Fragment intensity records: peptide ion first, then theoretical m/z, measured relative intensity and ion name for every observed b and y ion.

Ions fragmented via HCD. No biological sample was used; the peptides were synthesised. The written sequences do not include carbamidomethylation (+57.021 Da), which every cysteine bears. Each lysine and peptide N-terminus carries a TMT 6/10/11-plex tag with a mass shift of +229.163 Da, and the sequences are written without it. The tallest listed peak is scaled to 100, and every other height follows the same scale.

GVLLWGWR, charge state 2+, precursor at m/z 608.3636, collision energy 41
m/z 175.119 I 80 [y1]
m/z 287.192 I 29 [b1]
m/z 361.198 I 7 [y2]
m/z 386.260 I 57 [b2]
m/z 418.220 I 12 [y3]
m/z 499.344 I 100 [b3]
m/z 604.299 I 15 [y4]
m/z 612.428 I 78 [b4]
m/z 717.383 I 10 [y5]
m/z 798.508 I 13 [b5]
m/z 830.467 I 12 [y6]
m/z 855.529 I 29 [b6]
m/z 929.536 I 7 [y7]

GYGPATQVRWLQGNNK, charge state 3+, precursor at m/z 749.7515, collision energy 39
m/z 287.192 I 75 [b1]
m/z 376.276 I 100 [y1]
m/z 450.255 I 58 [b2]
m/z 490.319 I 33 [y2]
m/z 507.276 I 67 [b3]
m/z 580.325 I 42 [b9^2]
m/z 604.362 I 25 [y3]
m/z 661.383 I 75 [y4]
m/z 672.391 I 8 [y9^2]
m/z 673.364 I 8 [b10^2]
m/z 675.366 I 58 [b5]
m/z 729.906 I 8 [b11^2]
m/z 736.420 I 8 [y10^2]
m/z 776.414 I 42 [b6]
m/z 789.442 I 58 [y5]
m/z 793.936 I 17 [b12^2]
m/z 822.463 I 8 [y12^2]
m/z 870.989 I 25 [y13^2]
m/z 879.468 I 17 [b14^2]
m/z 899.500 I 42 [y14^2]
m/z 902.526 I 33 [y6]
m/z 904.473 I 42 [b7]
m/z 936.489 I 8 [b15^2]
m/z 981.031 I 17 [y15^2]
m/z 1003.541 I 17 [b8]
m/z 1088.605 I 25 [y7]

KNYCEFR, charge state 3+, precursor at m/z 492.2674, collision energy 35
m/z 175.119 I 49 [y1]
m/z 294.218 I 8 [b1^2]
m/z 322.187 I 91 [y2]
m/z 351.239 I 16 [b2^2]
m/z 432.771 I 24 [b3^2]
m/z 451.230 I 4 [y3]
m/z 512.786 I 42 [b4^2]
m/z 577.307 I 100 [b5^2]
m/z 587.428 I 2 [b1]
m/z 611.261 I 9 [y4]
m/z 650.842 I 23 [b6^2]
m/z 701.471 I 1 [b2]
m/z 774.324 I 8 [y5]
m/z 888.367 I 16 [y6]
m/z 1153.608 I 1 [b5]

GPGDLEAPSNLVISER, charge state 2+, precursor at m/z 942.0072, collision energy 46
m/z 175.119 I 59 [y1]
m/z 287.192 I 39 [b1]
m/z 304.162 I 8 [y2]
m/z 391.194 I 12 [y3]
m/z 441.266 I 8 [b3]
m/z 504.278 I 8 [y4]
m/z 556.293 I 100 [b4]
m/z 603.346 I 5 [y5]
m/z 669.377 I 20 [b5]
m/z 716.430 I 4 [y6]
m/z 798.419 I 42 [b6]
m/z 830.473 I 2 [y7]
m/z 869.457 I 28 [b7]
m/z 917.505 I 1 [y8]
m/z 966.509 I 1 [b8]
m/z 1014.558 I 6 [y9]
m/z 1053.541 I 2 [b9]
m/z 1085.595 I 6 [y10]
m/z 1167.584 I 5 [b10]
m/z 1214.638 I 1 [y11]
m/z 1327.722 I 5 [y12]

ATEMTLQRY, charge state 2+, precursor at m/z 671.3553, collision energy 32
m/z 182.081 I 8 [y1]
m/z 301.207 I 33 [b1]
m/z 338.182 I 8 [y2]
m/z 402.255 I 11 [b2]
m/z 466.241 I 5 [y3]
m/z 531.298 I 52 [b3]
m/z 579.325 I 7 [y4]
m/z 580.818 I 37 [b8^2]
m/z 662.338 I 79 [b4]
m/z 680.373 I 11 [y5]
m/z 763.386 I 100 [b5]
m/z 811.413 I 30 [y6]
m/z 876.470 I 52 [b6]
m/z 940.456 I 16 [y7]
m/z 1004.528 I 30 [b7]
m/z 1041.503 I 36 [y8]

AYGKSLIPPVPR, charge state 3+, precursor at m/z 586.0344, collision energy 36
m/z 175.119 I 20 [y1]
m/z 272.172 I 17 [y2]
m/z 283.176 I 4 [y5^2]
m/z 301.207 I 13 [b1]
m/z 371.240 I 1 [y3]
m/z 439.777 I 6 [y8^2]
m/z 464.271 I 5 [b2]
m/z 468.293 I 8 [y4]
m/z 483.295 I 19 [b5^2]
m/z 521.292 I 2 [b3]
m/z 539.837 I 67 [b6^2]
m/z 565.346 I 64 [y5]
m/z 596.379 I 100 [b7^2]
m/z 618.406 I 2 [y9^2]
m/z 644.905 I 8 [b8^2]
m/z 646.916 I 9 [y10^2]
m/z 678.430 I 9 [y6]
m/z 693.431 I 2 [b9^2]
m/z 728.448 I 19 [y11^2]
m/z 742.966 I 11 [b10^2]
m/z 791.492 I 8 [b11^2]
m/z 878.546 I 9 [y8]
m/z 965.582 I 2 [b5]
m/z 1078.666 I 7 [b6]
m/z 1191.750 I 12 [b7]

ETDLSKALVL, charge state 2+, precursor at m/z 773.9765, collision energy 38
m/z 231.170 I 5 [y2]
m/z 359.213 I 19 [b1]
m/z 460.260 I 5 [b2]
m/z 566.834 I 32 [b6^2]
m/z 575.287 I 42 [b3]
m/z 602.353 I 70 [b7^2]
m/z 658.895 I 100 [b8^2]
m/z 688.371 I 9 [b4]
m/z 708.429 I 55 [b9^2]
m/z 772.549 I 5 [y5]
m/z 775.404 I 8 [b5]
m/z 859.581 I 6 [y6]
m/z 972.665 I 12 [y7]
m/z 1087.692 I 3 [y8]
m/z 1132.661 I 1 [b6]
m/z 1188.740 I 6 [y9]
m/z 1203.698 I 1 [b7]
m/z 1316.783 I 1 [b8]

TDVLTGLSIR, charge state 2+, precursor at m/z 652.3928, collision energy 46
m/z 175.119 I 63 [y1]
m/z 288.203 I 8 [y2]
m/z 331.218 I 10 [b1]
m/z 375.235 I 6 [y3]
m/z 446.245 I 100 [b2]
m/z 488.319 I 3 [y4]
m/z 545.313 I 62 [b3]
m/z 646.388 I 7 [y6]
m/z 658.397 I 27 [b4]
m/z 759.445 I 16 [b5]
m/z 816.466 I 29 [b6]
m/z 858.541 I 23 [y8]
m/z 929.551 I 5 [b7]
m/z 973.568 I 6 [y9]
m/z 1016.583 I 2 [b8]

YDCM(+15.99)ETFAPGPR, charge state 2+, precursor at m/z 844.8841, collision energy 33
m/z 393.234 I 44 [b1]
m/z 426.246 I 56 [y4]
m/z 497.283 I 11 [y5]
m/z 508.260 I 100 [b2]
m/z 644.352 I 11 [y6]
m/z 668.291 I 11 [b3]
m/z 745.399 I 33 [y7]
m/z 1263.522 I 11 [b8]

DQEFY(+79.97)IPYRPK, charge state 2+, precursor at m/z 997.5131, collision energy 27
m/z 345.197 I 83 [b1]
m/z 376.276 I 27 [y1]
m/z 473.256 I 35 [b2]
m/z 473.328 I 89 [y2]
m/z 602.298 I 35 [b3]
m/z 629.430 I 42 [y3]
m/z 749.367 I 27 [b4]
m/z 761.352 I 47 [b9^2]
m/z 825.418 I 31 [y10^2]
m/z 889.546 I 100 [y5]
m/z 992.396 I 33 [b5]
m/z 1002.630 I 24 [y6]
m/z 1105.480 I 75 [b6]
m/z 1245.659 I 21 [y7]
m/z 1365.597 I 18 [b8]
m/z 1392.728 I 14 [y8]
m/z 1521.698 I 35 [b9]

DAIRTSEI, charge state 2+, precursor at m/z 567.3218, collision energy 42
m/z 132.102 I 21 [y1]
m/z 261.145 I 4 [y2]
m/z 343.213 I 42 [b4^2]
m/z 345.197 I 62 [b1]
m/z 348.177 I 2 [y3]
m/z 393.737 I 7 [b5^2]
m/z 416.234 I 100 [b2]
m/z 437.253 I 12 [b6^2]
m/z 501.775 I 46 [b7^2]
m/z 529.318 I 86 [b3]
m/z 605.325 I 13 [y5]
m/z 718.409 I 9 [y6]
m/z 789.446 I 85 [y7]

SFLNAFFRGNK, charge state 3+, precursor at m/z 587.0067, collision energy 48
m/z 317.202 I 80 [b1]
m/z 352.224 I 4 [y4^2]
m/z 376.276 I 41 [y1]
m/z 425.758 I 4 [y5^2]
m/z 464.271 I 100 [b2]
m/z 490.319 I 16 [y2]
m/z 499.293 I 3 [y6^2]
m/z 534.811 I 4 [y7^2]
m/z 547.340 I 64 [y3]
m/z 577.355 I 59 [b3]
m/z 591.833 I 4 [y8^2]
m/z 606.840 I 2 [b8^2]
m/z 648.375 I 4 [y9^2]
m/z 691.398 I 91 [b4]
m/z 703.441 I 1 [y4]
m/z 721.909 I 4 [y10^2]
m/z 762.435 I 45 [b5]
m/z 850.510 I 1 [y5]
m/z 909.503 I 10 [b6]
m/z 997.578 I 2 [y6]
m/z 1056.572 I 2 [b7]
m/z 1068.615 I 2 [y7]
m/z 1182.658 I 4 [y8]

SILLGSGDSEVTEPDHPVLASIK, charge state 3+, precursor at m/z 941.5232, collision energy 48
m/z 317.202 I 75 [b1]
m/z 376.276 I 43 [y1]
m/z 430.286 I 80 [b2]
m/z 489.360 I 16 [y2]
m/z 543.370 I 100 [b3]
m/z 576.392 I 24 [y3]
m/z 647.429 I 24 [y4]
m/z 656.454 I 40 [b4]
m/z 713.476 I 19 [b5]
m/z 760.513 I 13 [y5]
m/z 800.508 I 9 [b6]
m/z 857.529 I 6 [b7]
m/z 859.581 I 5 [y6]
m/z 956.634 I 11 [y7]
m/z 972.556 I 21 [b8]
m/z 1059.588 I 7 [b9]
m/z 1188.631 I 10 [b10]
m/z 1287.699 I 3 [b11]